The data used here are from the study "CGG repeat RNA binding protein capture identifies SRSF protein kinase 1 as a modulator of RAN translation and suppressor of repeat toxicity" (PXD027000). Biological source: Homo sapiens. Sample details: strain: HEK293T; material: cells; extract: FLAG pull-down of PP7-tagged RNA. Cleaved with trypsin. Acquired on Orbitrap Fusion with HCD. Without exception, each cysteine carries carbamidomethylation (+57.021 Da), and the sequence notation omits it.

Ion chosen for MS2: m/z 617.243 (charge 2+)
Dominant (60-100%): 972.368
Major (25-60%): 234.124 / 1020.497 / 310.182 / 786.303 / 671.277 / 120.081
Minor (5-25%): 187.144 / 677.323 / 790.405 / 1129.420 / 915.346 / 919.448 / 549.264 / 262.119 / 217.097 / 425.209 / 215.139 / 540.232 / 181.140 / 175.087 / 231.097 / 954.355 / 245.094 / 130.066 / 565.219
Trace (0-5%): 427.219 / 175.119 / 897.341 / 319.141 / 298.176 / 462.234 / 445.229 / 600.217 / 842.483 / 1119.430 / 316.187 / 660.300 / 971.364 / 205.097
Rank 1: NFGEDMDDER[+6.0201], secure, 99%
Modifications: a heavy SILAC label on R10
Monoisotopic mass: 1232.4711 Da
Backbone bonds with an ion: 9 of 9
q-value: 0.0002
Measured neutral mass: 1232.471 Da
Assignments:
120.081  imm. F
181.140  y1
205.097  int FG
234.124  a2
245.094  b2-NH3
262.119  b2
310.182  y2
319.141  b3
425.209  y3
540.232  y4
671.277  y5
786.303  y6
897.341  y7-H2O
915.346  y7
954.355  y8-H2O
972.368  y8
1119.430  y9